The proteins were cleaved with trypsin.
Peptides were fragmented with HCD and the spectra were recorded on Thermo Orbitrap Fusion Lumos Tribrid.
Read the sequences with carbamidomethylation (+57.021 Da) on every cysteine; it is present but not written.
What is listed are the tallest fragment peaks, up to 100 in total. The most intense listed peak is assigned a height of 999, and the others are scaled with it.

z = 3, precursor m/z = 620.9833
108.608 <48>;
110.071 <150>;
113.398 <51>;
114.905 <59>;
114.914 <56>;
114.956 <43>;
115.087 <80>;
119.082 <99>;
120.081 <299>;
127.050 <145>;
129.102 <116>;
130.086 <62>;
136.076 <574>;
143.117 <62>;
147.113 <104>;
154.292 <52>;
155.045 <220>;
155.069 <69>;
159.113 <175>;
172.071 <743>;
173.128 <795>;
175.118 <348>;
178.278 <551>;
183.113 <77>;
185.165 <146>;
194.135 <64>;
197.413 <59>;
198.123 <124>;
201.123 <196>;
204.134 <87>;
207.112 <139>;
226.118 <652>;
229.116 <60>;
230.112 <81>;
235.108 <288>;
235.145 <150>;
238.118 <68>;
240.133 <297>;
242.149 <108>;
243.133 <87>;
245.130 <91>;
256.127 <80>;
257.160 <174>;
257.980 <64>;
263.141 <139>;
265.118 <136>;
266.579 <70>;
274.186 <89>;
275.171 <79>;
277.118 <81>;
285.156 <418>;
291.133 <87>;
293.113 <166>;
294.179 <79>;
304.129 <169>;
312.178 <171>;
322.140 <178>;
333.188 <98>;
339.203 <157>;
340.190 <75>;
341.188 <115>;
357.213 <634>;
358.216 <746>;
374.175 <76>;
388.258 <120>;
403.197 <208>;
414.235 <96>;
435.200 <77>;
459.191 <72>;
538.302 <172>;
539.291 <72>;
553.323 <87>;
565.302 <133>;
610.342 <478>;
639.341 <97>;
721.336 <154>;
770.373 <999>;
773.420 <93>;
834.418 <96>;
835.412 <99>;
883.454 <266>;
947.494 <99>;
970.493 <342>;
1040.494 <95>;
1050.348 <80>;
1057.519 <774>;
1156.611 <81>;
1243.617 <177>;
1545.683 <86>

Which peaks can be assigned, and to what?
175.118: y1
312.178: y2
553.323: y5
610.342: y6
770.373: y7
883.454: y8
970.493: y9
1057.519: y10
1243.617: y12
172.071: b2
285.156: b3
1040.494: y10-NH3
155.045: b2-NH3
835.412: b17-NH3^2+
257.160: a3
242.149: int(AAV)
304.129: int(YAS-H2O)
322.140: int(YAS)
110.071: imm(H)
136.076: imm(Y)

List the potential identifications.
1) GNIVYASVSSICGAAVHR 99%

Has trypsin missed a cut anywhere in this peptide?
No missed cleavages.